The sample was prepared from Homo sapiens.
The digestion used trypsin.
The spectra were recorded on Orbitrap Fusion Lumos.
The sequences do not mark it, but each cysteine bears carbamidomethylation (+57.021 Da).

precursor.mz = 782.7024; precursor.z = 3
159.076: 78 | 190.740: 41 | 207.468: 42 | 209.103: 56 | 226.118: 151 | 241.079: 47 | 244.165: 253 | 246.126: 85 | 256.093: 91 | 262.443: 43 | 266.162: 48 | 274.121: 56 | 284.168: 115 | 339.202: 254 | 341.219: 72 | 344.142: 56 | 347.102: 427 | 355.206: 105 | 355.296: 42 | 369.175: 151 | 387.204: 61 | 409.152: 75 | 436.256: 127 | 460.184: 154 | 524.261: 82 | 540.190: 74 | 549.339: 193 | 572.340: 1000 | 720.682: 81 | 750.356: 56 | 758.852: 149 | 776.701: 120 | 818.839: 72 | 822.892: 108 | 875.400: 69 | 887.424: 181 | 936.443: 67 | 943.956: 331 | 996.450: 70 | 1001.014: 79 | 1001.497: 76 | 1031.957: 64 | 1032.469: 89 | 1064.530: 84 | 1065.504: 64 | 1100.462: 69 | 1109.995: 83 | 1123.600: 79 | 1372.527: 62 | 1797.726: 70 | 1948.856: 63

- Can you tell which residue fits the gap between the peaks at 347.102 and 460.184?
  The residue mass of leucine or isoleucine (L/I) is 113.084, which matches the gap of 113.082.

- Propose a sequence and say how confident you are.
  {"DACIIEKGEEHCGHLIEAHK": "99%"}

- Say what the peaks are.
  347.102 b3 | 943.956 y16^2+ | 887.424 b8 | 460.184 b4 | 758.852 y13^2+ | 776.701 parent-H2O^3+ | 284.168 y2 | 822.892 y14^2+ | 355.206 y3 | 1064.530 y9 | 524.261 y9-NH3^2+ | 720.682 y18^3+ | 159.076 a2 | 818.839 b14^2+ | 996.450 b17^2+ | 875.400 b15^2+ | 1031.957 b18^2+ | 387.204 int CII